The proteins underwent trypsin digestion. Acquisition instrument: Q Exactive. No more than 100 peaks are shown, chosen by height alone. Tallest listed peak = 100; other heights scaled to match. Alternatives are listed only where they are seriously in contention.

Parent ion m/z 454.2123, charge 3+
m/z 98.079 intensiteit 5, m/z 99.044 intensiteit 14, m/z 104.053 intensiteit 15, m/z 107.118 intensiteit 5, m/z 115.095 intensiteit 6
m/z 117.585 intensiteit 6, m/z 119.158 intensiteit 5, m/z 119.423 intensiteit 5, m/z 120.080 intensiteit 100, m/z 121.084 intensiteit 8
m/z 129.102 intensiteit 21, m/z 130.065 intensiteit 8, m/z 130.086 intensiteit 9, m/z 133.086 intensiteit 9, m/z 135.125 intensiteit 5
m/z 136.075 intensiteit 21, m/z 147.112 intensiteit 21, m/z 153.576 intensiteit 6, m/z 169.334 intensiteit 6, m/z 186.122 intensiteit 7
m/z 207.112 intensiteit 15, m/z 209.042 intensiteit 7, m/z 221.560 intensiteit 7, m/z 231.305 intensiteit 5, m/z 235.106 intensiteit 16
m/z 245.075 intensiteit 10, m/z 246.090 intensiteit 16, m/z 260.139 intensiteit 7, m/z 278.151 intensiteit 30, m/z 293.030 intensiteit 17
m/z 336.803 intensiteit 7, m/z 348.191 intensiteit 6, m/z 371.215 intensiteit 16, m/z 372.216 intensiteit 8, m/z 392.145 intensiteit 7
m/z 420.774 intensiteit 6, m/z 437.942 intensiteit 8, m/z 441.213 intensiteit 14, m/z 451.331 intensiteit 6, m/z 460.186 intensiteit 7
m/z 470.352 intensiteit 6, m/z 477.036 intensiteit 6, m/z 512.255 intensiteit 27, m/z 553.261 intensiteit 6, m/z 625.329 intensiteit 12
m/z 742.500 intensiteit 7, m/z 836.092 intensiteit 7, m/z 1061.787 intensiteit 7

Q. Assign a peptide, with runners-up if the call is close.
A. MNVDEFLAYMK [0.99]

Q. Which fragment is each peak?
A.
104.053	Imm-M
120.080	Imm-F
121.084	Imm-F 13C
129.102	y1-18
130.086	y1-17
136.075	Imm-Y
147.112	y1
207.112	internal-AY-28
235.106	internal-AY
245.075	internal-DE
246.090	b2
278.151	y2
348.191	internal-LAY
392.145	internal-DEF
441.213	y3
460.186	b4
512.255	y4
625.329	y5

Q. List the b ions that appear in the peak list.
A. b2 and b4.

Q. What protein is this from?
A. ATP citrate lyase, alpha subunit (aclA, A0A0K2G940), residues 469 to 479.

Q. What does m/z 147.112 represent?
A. mz=147.112; ion=y1; description=the last residue (K), charge 1+

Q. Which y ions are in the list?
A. y1, y2, y3, y4 and y5.